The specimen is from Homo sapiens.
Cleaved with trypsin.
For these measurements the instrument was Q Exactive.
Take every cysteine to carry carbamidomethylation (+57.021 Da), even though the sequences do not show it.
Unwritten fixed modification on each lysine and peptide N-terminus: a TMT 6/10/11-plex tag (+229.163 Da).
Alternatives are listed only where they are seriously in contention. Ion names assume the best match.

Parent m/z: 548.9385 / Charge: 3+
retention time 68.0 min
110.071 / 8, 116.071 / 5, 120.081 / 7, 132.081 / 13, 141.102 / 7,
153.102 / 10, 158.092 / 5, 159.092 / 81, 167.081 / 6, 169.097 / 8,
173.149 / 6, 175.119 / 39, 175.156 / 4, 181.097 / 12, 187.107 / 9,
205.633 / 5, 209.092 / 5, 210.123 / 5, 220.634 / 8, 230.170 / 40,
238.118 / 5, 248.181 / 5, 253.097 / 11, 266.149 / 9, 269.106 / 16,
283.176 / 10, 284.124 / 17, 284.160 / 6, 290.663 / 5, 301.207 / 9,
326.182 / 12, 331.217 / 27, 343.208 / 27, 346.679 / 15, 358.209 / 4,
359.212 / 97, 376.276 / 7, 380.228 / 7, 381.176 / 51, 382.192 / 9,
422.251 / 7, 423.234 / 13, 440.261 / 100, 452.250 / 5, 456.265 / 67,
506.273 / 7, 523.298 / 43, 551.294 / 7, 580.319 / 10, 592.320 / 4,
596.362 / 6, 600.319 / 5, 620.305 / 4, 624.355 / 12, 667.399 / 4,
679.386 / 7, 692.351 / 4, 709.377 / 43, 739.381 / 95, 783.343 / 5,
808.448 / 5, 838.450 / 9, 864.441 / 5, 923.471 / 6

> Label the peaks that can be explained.
| m/z | ion |
|---|---|
| 175.119 | y1 +R |
| 343.208 | y3 +PA |
| 440.261 | y4 +P |
| 220.634 | y4^2+ |
| 359.212 | b1 +E |
| 456.265 | b2 +P |
| 624.355 | b4 +PA |
| 739.381 | b5 +D |
| 838.450 | b6 +V |
| 158.092 | y1-17 |
| 326.182 | y3-17 |
| 422.251 | y4-18 |
| 423.234 | y4-17 |
| 523.298 | y5-98 |
| 709.377 | y6-98 |
| 808.448 | y7-98 |
| 923.471 | y8-98 |
| 331.217 | a1 |
| 596.362 | a4 |
| 141.102 | int PA-28 |
| 169.097 | int PA |
| 266.149 | int PPA |
| 284.124 | int PAD |
| 381.176 | int PPAD |
| 159.092 | imm W |
| 230.170 | cleaved tag |

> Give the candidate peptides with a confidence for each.
EPPADVWT(ph)PPAR
Estimated confidence: very strong, 99%